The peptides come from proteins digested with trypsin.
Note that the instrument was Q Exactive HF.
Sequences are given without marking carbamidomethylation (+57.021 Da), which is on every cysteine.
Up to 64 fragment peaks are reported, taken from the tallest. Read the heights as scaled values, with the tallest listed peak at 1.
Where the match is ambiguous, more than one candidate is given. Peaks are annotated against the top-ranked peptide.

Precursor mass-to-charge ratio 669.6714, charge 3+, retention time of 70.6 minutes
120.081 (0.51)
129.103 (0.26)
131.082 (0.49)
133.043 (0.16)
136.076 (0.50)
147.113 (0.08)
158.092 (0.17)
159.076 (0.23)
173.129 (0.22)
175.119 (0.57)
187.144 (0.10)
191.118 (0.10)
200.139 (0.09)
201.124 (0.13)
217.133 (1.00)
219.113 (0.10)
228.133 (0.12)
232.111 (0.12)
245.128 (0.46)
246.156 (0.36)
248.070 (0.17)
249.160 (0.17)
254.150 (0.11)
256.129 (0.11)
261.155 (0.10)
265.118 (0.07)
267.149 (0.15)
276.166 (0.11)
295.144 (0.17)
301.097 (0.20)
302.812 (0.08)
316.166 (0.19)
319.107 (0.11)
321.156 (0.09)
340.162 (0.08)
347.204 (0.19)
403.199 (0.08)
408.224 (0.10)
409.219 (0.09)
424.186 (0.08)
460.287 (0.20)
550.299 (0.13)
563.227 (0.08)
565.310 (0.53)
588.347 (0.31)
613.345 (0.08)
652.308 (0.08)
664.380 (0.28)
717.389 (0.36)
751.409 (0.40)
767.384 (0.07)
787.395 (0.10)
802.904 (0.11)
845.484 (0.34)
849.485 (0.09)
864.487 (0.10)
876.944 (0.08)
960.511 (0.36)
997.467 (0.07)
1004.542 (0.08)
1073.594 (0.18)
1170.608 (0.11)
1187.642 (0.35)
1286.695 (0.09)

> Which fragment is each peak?
175.119: y1, 276.166: y2, 347.204: y3, 460.287: y4, 588.347: y5, 717.389: y6, 845.484: y7, 960.511: y8, 1073.594: y9, 1187.642: y10, 1286.695: y11, 767.384: y13++, 802.904: y14++, 159.076: b2, 256.129: b3, 403.199: b4, 158.092: y1-NH3, 1170.608: y10-NH3, 131.082: a2, 228.133: a3, 301.097: int ASC-H2O, 316.166: int APF, 319.107: int ASC, 563.227: int PFASC, 120.081: Imm-F, 133.043: Imm-C(cam)

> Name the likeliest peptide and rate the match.
SAPFASCVNLDKEQLATR, probability 99%
Apparently also in the isolation window: SAM[Oxidation]GQSLVAAFGGK (2+, m/z 670.34): 147.113: y1, 261.155: y3, 408.224: y4, 550.299: y6, 849.485: y9